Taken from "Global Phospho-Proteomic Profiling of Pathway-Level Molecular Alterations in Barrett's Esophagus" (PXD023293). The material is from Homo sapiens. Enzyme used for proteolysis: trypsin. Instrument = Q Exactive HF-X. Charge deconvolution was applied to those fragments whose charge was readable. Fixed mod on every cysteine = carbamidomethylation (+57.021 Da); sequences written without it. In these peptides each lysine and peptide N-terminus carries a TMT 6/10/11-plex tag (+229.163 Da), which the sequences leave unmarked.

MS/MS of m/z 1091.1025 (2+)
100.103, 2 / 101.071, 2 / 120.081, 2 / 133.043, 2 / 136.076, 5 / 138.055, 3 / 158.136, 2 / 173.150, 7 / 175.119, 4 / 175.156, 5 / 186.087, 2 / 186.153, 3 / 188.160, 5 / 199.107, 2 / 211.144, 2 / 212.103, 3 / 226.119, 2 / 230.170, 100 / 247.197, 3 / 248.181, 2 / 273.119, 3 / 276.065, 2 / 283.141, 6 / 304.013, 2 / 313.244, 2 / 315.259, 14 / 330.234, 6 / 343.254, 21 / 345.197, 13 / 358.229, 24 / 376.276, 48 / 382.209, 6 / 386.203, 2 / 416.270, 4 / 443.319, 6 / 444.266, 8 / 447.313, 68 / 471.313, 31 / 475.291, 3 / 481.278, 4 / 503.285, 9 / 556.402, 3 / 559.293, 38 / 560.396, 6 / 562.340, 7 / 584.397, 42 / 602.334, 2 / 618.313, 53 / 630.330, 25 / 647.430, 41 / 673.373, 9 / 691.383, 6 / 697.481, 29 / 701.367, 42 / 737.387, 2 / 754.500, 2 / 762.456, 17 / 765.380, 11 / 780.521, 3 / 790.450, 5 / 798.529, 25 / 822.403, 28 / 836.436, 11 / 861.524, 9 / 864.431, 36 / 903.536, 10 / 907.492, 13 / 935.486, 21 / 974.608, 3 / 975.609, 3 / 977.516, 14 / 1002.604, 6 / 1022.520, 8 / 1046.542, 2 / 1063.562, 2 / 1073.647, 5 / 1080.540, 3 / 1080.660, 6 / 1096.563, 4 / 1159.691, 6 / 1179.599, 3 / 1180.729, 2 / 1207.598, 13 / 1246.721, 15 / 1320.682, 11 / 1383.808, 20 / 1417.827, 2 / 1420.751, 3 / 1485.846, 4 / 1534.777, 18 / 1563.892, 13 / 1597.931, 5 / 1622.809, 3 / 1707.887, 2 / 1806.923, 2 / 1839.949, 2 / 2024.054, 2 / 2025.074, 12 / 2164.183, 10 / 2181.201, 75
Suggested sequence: LCDFGISGQLVDSIAK, probability 0.99
PTMs: only the fixed ones
Error: -0.6 ppm
Intensity explained: 53%
From protein: Dual specificity mitogen-activated protein kinase kinase 4 (MAP2K4, P45985)
Residues: 245-260
Protein's organism: Homo sapiens
What each peak is: [(101.071, "imm(Q)"), (120.081, "imm(F)"), (133.043, "imm(C(cam))"), (230.170, "intact tag"), (273.119, "int. SGQ"), (315.259, "a(1)"), (343.254, "b(1)"), (376.276, "y(1)"), (386.203, "int. ISGQ"), (447.313, "y(2)"), (475.291, "a(2)"), (503.285, "b(2)"), (560.396, "y(3)"), (618.313, "b(3)"), (647.430, "y(4)"), (737.387, "a(4)"), (762.456, "y(5)"), (765.380, "b(4)"), (822.403, "b(5)"), (861.524, "y(6)"), (907.492, "a(6)"), (935.486, "b(6)"), (974.608, "y(7)"), (1022.520, "b(7)"), (1159.691, "y(9)"), (1179.599, "a(9)"), (1207.598, "b(9)"), (1246.721, "y(10)"), (1320.682, "b(10)"), (1534.777, "b(12)"), (1563.892, "y(13)"), (2181.201, "prec")]